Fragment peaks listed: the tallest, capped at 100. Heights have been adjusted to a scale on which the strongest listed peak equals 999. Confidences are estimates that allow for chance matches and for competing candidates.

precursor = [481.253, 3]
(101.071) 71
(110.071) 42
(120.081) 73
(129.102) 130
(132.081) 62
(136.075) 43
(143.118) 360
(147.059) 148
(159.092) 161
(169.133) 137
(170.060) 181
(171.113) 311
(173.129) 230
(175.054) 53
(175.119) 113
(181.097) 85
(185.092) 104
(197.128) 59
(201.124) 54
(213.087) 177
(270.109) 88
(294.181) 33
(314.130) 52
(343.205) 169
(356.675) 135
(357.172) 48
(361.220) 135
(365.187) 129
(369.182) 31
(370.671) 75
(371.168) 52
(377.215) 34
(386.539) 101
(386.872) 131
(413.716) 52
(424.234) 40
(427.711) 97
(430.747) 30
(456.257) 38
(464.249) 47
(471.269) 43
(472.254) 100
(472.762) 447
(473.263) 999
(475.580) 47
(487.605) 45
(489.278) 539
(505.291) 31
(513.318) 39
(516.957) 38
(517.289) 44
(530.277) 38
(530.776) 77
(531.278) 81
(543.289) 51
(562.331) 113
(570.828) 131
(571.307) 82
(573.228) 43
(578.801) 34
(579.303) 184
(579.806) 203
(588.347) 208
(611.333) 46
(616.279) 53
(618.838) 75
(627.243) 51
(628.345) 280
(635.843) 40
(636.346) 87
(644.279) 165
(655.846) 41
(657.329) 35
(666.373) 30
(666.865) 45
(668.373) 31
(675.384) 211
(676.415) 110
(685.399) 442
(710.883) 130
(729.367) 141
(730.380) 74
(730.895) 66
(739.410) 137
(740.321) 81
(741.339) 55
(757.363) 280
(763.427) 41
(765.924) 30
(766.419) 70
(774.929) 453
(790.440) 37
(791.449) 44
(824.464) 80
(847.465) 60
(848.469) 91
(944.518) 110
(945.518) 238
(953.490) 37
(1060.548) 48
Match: WDDRAIPVQSVR, very likely, 90%
Mods: none | Theoretical neutral mass: 1440.7474 Da | Intensity explained: 29% | Cleavages seen: 9 of 11 | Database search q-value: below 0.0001 | Organism: Akkermansia muciniphila | Observed mass: 1440.737 Da
What each peak is: immonium Q 101.071, immonium W 159.092, y1 175.119, b5-NH3++ 314.130, y6++ 343.205, y3 361.220, b6-NH3++ 370.671, b7++ 427.711, internal DRAI 456.257, y4-H2O 471.269, y4-NH3 472.254, p-NH3+++ 475.580, y4 489.278, y9++ 513.318, y10++ 570.828, y5 588.347, y11++ 628.345, b5 644.279, y6-NH3 668.373, y6 685.399, a6 729.367, b6 757.363, b8 953.490
Likely interfering peptide: AVLPDPGDLGKTTR, charge 3, m/z 480.60; its peaks: b2 171.113, y3 377.215, y5 562.331, y7 790.440, y8 847.465, y9 944.518

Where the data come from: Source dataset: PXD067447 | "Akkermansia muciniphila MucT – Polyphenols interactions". Derived from Akkermansia muciniphila ATCC BAA-835. Experimental condition: strain: MucT (ATCC BAA-835); material: cells; medium: basal medium; treatment: vehicle control; time: 21 h. For digestion, trypsin was used. Measured on Orbitrap Exploris 480 (HCD).